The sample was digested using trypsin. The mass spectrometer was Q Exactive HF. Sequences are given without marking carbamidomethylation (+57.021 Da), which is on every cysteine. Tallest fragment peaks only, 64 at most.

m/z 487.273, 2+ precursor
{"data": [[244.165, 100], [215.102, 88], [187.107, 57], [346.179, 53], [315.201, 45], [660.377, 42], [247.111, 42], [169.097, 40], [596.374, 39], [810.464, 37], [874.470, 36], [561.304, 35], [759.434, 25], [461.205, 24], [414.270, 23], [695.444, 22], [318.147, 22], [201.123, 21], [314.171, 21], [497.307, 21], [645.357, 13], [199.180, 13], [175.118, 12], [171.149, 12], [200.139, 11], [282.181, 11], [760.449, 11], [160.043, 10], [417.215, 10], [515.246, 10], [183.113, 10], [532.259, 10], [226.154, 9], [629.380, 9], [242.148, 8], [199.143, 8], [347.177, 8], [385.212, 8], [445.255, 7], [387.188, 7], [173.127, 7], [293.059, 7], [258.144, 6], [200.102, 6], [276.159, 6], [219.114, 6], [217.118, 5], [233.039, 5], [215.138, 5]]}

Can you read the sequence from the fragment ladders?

With m/z 487.273 and charge 2+, the precursor has a neutral mass of 972.531 Da.

y-ion series, C-terminus onward, starting at 19.018 (water plus a proton):
y2 244.165: +225.147 = maybe K + P; order not shown
y3 315.201: +71.036 = A
y4 414.270: +99.069 = V
y5 561.304: +147.034 = M(+15.99)
y6 660.377: +99.073 = V
y7 759.434: +99.057 = V
y8 874.470: +115.036 = D
The whole peptide (MH+) lies 99.07 above the last y ion, matching V

b ions in order from the N-terminus, measured from a proton (1.007):
b2 215.102: +214.095 = maybe D + V; order not shown
b3 314.171: +99.069 = V

The steps fix VDVVM[Oxidation]VA[225.147], where a mass stands for residues that they leave open.

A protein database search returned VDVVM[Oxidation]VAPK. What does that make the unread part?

225.147: PK, 225.148 by calculation
Its calculated mass is 972.531 Da, and the precursor gives 972.531.

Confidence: 99%
Fragment assignments: 169.097 is AP internal, 171.149 is VV-CO internal, 187.107 is a2, 199.143 is VV internal, 215.102 is b2, 219.114 is VM[Oxidation]-CO internal, 226.154 is y2-H2O, 244.165 is y2, 247.111 is VM[Oxidation] internal, 314.171 is b3, 315.201 is y3, 318.147 is M[Oxidation]VA internal, 346.179 is VVM[Oxidation] internal, 414.270 is y4, 417.215 is VM[Oxidation]VA internal, 461.205 is DVVM[Oxidation] internal, 497.307 is y5-CH4SO, 561.304 is y5, 596.374 is y6-CH4SO, 660.377 is y6, 695.444 is y7-CH4SO, 759.434 is y7, 874.470 is y8